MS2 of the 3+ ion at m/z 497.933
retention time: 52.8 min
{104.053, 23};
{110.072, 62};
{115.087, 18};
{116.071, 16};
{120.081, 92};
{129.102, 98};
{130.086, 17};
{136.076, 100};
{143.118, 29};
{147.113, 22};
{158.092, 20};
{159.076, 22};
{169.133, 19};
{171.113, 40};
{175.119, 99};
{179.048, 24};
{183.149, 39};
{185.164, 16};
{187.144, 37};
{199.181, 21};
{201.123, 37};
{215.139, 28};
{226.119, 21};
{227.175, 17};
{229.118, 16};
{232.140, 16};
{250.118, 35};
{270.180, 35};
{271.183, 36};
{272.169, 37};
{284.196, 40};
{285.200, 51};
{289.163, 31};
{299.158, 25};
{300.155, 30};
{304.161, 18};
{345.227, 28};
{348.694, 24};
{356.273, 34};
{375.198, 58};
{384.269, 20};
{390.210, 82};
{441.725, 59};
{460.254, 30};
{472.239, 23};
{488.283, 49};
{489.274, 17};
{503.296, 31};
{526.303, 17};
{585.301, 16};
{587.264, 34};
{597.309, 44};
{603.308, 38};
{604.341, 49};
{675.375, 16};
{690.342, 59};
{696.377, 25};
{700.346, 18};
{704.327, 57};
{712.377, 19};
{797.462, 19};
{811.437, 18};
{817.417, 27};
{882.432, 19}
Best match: KAM[Oxidation]LEDIATLTGGR, near certain, 99%
Calculated mass: 1490.7763 Da
Intensity explained: 23%
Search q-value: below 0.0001
Protein: Chaperonin GroEL 2 (groEL2, Q1D2S1)
Protein positions: 285-298
Species: Myxococcus xanthus
Measured neutral mass: 1490.777 Da
Stretches of unproven order: K1-L4, E5-D6
Peak annotations:
{104.053, 23} = imm(M);
{110.072, 62} = ?;
{115.087, 18} = ?;
{116.071, 16} = ?;
{120.081, 92} = ?;
{129.102, 98} = ?;
{130.086, 17} = ?;
{136.076, 100} = ?;
{143.118, 29} = ?;
{147.113, 22} = ?;
{158.092, 20} = y1-NH3+;
{159.076, 22} = ?;
{169.133, 19} = ?;
{171.113, 40} = ?;
{175.119, 99} = y1+;
{179.048, 24} = ?;
{183.149, 39} = ?;
{185.164, 16} = ?;
{187.144, 37} = ?;
{199.181, 21} = ?;
{201.123, 37} = ?;
{215.139, 28} = ?;
{226.119, 21} = ?;
{227.175, 17} = ?;
{229.118, 16} = ?;
{232.140, 16} = y2+;
{250.118, 35} = ?;
{270.180, 35} = ?;
{271.183, 36} = ?;
{272.169, 37} = ?;
{284.196, 40} = ?;
{285.200, 51} = ?;
{289.163, 31} = y3+;
{299.158, 25} = ?;
{300.155, 30} = int DIA;
{304.161, 18} = ?;
{345.227, 28} = ?;
{348.694, 24} = ?;
{356.273, 34} = ?;
{375.198, 58} = ?;
{384.269, 20} = ?;
{390.210, 82} = y4+;
{441.725, 59} = ?;
{460.254, 30} = b4+;
{472.239, 23} = ?;
{488.283, 49} = ?;
{489.274, 17} = ?;
{503.296, 31} = y5+;
{526.303, 17} = ?;
{585.301, 16} = ?;
{587.264, 34} = ?;
{597.309, 44} = ?;
{603.308, 38} = ?;
{604.341, 49} = y6+;
{675.375, 16} = y7+;
{690.342, 59} = ?;
{696.377, 25} = ?;
{700.346, 18} = ?;
{704.327, 57} = b6+;
{712.377, 19} = ?;
{797.462, 19} = ?;
{811.437, 18} = ?;
{817.417, 27} = b7+;
{882.432, 19} = ?

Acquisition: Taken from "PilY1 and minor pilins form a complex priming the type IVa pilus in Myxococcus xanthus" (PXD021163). The sample comes from Myxococcus xanthus DK 1622. The sample: strain: DK1622 derivative. The protease used was trypsin. Instrument = Q Exactive.